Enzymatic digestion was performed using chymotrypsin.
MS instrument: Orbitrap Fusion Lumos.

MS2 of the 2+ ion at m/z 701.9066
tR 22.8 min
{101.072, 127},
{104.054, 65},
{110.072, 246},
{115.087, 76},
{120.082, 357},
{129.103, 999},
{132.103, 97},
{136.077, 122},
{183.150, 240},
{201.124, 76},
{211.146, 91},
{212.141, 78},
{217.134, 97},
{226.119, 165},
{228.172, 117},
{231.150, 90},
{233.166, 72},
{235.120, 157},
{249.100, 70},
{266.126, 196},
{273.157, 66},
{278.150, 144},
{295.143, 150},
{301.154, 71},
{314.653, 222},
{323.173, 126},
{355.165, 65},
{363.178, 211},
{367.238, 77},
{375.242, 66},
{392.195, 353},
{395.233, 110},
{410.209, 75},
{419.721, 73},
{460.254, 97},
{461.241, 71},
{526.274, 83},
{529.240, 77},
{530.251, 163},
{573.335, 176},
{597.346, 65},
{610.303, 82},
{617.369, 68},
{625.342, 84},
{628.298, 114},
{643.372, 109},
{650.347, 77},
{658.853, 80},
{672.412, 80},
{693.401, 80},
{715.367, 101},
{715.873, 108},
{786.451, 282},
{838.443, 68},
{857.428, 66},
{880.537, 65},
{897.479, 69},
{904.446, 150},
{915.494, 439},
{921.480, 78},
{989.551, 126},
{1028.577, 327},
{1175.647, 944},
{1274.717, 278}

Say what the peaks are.
imm(F): 120.082
b2-NH3: 211.146
b2: 228.172
b3: 375.242
y4: 460.254
y5: 573.335
b5: 617.369
b11 2+: 643.372
y6: 672.412
precursor-NH3 2+: 693.401
y7: 786.451
y8-H2O: 897.479
y8: 915.494
y9: 1028.577
y10: 1175.647
y11: 1274.717

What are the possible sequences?
  KVFLENVIRDAV: secure, 99%

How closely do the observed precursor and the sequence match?
By calculation the m/z is 701.9063, which means an error of +0.5 ppm.